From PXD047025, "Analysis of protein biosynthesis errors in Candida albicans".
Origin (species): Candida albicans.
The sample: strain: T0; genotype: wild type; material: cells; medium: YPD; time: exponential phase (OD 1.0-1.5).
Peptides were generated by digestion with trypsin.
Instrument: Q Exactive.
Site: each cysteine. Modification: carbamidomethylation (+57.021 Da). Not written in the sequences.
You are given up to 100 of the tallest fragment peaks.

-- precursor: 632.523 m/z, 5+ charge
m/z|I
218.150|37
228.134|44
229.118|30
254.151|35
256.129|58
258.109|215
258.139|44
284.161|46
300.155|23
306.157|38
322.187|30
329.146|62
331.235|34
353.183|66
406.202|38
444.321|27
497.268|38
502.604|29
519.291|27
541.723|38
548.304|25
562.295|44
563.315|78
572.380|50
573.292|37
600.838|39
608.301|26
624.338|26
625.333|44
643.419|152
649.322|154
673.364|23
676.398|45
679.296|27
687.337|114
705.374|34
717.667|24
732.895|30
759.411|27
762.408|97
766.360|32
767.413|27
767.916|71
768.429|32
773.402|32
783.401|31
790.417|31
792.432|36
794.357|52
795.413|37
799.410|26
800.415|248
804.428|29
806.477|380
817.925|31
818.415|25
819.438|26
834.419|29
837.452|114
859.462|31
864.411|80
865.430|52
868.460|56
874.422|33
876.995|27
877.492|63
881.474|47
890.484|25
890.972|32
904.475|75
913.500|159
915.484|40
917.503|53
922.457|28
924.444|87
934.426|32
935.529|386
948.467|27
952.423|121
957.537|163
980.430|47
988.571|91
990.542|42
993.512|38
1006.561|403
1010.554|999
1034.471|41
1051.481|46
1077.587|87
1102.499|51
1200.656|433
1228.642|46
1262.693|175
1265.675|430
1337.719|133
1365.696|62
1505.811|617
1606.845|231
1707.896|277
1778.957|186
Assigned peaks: b3-18 (254.151), LEG internal (300.155), PAH internal (306.157), y14^3 (502.604), y5 (562.295), y11^2 (600.838), y6 (649.322), y7 (762.408), b8 (766.360), y15^2 (817.925), y16-18^2 (859.462), y16^2 (868.460), b9-18 (934.426), b9 (952.423), y9 (988.571), b10-17 (1034.471), b10 (1051.481), y11 (1200.656), y12 (1337.719), y14 (1505.811)
Proposed peptide: GTLEGHNGWVTSLATT[+27.9949]PAHPDLLLSGSRDK, probability 0.15; else GTLEGHNGWVTS[+27.9949]LATTPAHPDLLLSGSRDK, probability 0.10; else GTLEGHNGWVT[+27.9949]SLATTPAHPDLLLSGSRDK, probability 0.05; else GTLEGHNGWVTSLAT[+27.9949]TPAHPDLLLSGSRDK, probability 0.05